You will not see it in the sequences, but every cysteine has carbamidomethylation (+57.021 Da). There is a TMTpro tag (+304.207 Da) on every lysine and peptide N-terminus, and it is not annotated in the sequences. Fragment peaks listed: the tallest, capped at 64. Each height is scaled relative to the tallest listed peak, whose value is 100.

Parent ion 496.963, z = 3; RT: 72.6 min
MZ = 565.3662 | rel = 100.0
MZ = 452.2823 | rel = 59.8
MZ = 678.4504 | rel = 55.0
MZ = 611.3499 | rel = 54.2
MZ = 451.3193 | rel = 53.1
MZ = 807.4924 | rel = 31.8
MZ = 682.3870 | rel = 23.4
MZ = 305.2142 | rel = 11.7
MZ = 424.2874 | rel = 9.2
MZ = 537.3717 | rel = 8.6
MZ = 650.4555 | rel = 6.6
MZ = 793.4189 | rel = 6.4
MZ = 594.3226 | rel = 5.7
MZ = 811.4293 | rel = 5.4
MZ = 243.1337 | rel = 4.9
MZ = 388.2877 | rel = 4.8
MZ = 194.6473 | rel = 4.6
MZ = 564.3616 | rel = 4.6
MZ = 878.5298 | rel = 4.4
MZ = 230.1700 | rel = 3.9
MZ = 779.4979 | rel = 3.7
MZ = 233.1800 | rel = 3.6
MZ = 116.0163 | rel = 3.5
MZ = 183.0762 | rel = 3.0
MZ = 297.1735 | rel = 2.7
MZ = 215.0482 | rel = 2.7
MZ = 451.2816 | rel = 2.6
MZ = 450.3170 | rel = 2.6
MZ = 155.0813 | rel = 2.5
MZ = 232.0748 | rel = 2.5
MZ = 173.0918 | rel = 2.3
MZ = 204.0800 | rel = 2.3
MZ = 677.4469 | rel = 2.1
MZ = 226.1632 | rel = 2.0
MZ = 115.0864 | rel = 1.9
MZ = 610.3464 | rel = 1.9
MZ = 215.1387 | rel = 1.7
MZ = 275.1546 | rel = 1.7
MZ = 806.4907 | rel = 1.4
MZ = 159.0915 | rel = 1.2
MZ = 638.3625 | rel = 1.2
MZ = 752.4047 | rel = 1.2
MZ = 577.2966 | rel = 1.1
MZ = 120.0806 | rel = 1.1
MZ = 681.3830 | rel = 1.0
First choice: FLLEACK (prob. 90%); alternatively FLIEACK (prob. 5%)
PTMs: only the fixed ones
Calculated monoisotopic mass: 1487.8667 Da
Share of listed intensity explained: 89%
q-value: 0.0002
Precursor neutral mass: 1487.867 Da
Identified fragments under the best match: F immonium = 120.0806; int AC-28 = 204.0800; int LE-28 = 215.1387; y1^2+ = 226.1632; int AC = 232.0748; int LE = 243.1337; tag ion = 305.2142; a1 = 424.2874; y1 = 451.3193; b1 = 452.2823; a2 = 537.3717; b2 = 565.3662; y2-17 = 594.3226; y2 = 611.3499; a3 = 650.4555; b3 = 678.4504; y3 = 682.3870; a4 = 779.4979; y4-18 = 793.4189; b4 = 807.4924; y4 = 811.4293; b5 = 878.5298

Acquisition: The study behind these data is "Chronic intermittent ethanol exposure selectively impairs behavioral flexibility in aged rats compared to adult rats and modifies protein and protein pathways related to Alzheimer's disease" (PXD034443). The biological material was derived from Rattus norvegicus. Sample details: material: hippocampus; time: aged (70 weeks old at start); tmt mix: ethanol gavage and water gavage rats; fraction: 16. Enzyme used for proteolysis: trypsin. What were the spectra measured on? Q Exactive HF.